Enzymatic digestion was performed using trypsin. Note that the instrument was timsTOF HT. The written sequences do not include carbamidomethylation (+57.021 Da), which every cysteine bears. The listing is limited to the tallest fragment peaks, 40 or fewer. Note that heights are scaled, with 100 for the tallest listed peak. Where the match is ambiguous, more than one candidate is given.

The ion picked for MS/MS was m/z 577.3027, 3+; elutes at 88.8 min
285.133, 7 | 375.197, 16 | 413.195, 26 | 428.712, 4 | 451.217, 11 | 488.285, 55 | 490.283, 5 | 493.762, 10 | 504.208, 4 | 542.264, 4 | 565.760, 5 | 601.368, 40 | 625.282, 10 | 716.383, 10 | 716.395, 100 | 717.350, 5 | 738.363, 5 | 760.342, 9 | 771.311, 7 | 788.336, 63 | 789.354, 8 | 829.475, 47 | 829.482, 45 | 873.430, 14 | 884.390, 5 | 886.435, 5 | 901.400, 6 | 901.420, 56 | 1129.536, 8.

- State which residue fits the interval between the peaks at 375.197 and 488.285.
  It works out to 113.088, which fits leucine or isoleucine (L/I) (residue mass 113.084).

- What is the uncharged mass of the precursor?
  Multiplying (m/z − 1.00728) by 3 gives a neutral mass of 1728.886 Da.

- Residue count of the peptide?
  The peptide is 14 residues long.

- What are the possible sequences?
  FHQPDYILDLLEAR
Confidence in the match: 99%
Also possible: none found

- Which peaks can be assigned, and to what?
  y(3) (375.197), y(4) (488.285), y(5) (601.368), y(6) (716.395), y(7) (829.475), b(2) (285.133), b(3) (413.195), b(5) (625.282), b(6) (788.336), b(7) (901.420), b(7)²⁺ (451.217), b(9) (1129.536), b(6)-NH3 (771.311), b(7)-NH3 (884.390), a(6) (760.342), a(7) (873.430), QPDY internal (504.208), PDYILD internal (717.350)

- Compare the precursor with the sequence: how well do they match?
  Using the theoretical m/z of 577.3018, one obtains an error of +1.6 ppm.

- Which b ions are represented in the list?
  b2, b3, b5, b6, b7 and b9.

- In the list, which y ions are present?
  y3, y4, y5, y6 and y7.